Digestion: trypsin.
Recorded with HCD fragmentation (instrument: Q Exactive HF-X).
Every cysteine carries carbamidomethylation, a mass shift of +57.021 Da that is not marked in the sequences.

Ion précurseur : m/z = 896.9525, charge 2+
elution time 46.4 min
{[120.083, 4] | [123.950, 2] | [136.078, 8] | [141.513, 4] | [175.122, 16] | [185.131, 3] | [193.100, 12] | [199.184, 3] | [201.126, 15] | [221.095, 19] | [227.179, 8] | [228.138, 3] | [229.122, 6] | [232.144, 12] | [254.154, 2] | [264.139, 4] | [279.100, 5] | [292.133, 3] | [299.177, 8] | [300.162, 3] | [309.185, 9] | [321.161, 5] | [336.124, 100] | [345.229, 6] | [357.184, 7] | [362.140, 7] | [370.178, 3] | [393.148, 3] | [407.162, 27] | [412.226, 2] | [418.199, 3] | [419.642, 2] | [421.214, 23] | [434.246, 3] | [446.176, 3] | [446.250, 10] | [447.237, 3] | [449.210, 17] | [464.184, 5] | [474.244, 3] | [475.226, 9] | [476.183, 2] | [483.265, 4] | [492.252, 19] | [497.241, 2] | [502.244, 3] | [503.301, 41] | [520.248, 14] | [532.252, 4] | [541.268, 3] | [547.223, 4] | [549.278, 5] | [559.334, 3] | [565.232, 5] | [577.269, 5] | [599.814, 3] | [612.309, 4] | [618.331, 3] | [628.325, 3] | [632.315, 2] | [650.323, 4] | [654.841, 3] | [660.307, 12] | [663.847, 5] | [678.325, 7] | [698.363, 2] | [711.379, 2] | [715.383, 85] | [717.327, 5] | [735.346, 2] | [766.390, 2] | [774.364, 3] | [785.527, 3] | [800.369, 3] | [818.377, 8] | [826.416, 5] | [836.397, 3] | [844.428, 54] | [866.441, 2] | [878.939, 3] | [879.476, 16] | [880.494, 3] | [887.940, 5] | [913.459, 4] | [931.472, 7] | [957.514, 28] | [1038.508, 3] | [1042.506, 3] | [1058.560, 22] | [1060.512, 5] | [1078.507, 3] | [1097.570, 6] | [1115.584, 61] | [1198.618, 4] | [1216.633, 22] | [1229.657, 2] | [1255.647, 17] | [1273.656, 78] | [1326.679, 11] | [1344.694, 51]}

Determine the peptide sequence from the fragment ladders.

Neutral mass 1791.890 Da (precursor m/z 896.9525, 2+).

From a start of water plus a proton (19.018), the y ions read from the C-terminal end:
y1 175.122: +156.104 = R
y2 232.144: +57.022 = G
y3 345.229: +113.085 = L/I
y5 503.301: +158.072 = a gap, perhaps A + S, or G + T
y6 618.331: +115.030 = D
y7 715.383: +97.052 = P
y8 844.428: +129.045 = E
y9 957.514: +113.086 = L/I
y10 1058.560: +101.046 = T
y11 1115.584: +57.024 = G
y12 1216.633: +101.049 = T
y13 1273.656: +57.023 = G
y14 1344.694: +71.038 = A
Difference between MH+ and the last y ion: 448.20 = a gap of unknown composition

Stepping through the b ions from the N-terminus, beginning from a proton (1.007):
b2 221.095: +220.088 = a gap, perhaps G + Y
b3 336.124: +115.029 = D
b4 449.210: +113.086 = L/I
b5 520.248: +71.038 = A
b6 577.269: +57.021 = G
b7 678.325: +101.056 = T
b8 735.346: +57.021 = G
b9 836.397: +101.051 = T

Sequence with mass gaps: [gap 220.088]DLAGTGTLEPD[gap 158.072]LGR. Mass does not tell L from I, so L stands for either.

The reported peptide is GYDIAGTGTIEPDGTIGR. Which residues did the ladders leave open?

220.088 = GY (calculated 220.085)
158.072 = GT (calculated 158.069)
Peptide mass: 1791.864 Da (calculated).

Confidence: secure
Explained peaks: imm Y = 136.08; y1+ = 175.12; internal-IA = 185.13; a2+ = 193.10; internal-DI-CO = 201.13; b2+ = 221.10; internal-DI = 229.12; y2+ = 232.14; internal-YD = 279.10; internal-DIA = 300.16; b3+ = 336.12; y3+ = 345.23; internal-DIAG = 357.18; a4+ = 421.21; b4+ = 449.21; a5+ = 492.25; y5+ = 503.30; b5+ = 520.25; internal-PDGTIG = 541.27; a6+ = 549.28; b6+ = 577.27; y12-H2O++ = 599.81; y6+ = 618.33; y13-H2O++ = 628.33; a7+ = 650.32; b7-H2O+ = 660.31; y14-H2O++ = 663.85; b7+ = 678.33; y7-NH3+ = 698.36; y7+ = 715.38; b8-H2O+ = 717.33; b8+ = 735.35; b9-H2O+ = 818.38; y8-H2O+ = 826.42; b9+ = 836.40; y8+ = 844.43; parent-H2O++ = 887.94; b10-H2O+ = 931.47; y9+ = 957.51; y10+ = 1058.56; b11-H2O+ = 1060.51; y11-H2O+ = 1097.57; y11+ = 1115.58; y12-H2O+ = 1198.62; y12+ = 1216.63; y13-H2O+ = 1255.65; y13+ = 1273.66; y14-H2O+ = 1326.68; y14+ = 1344.69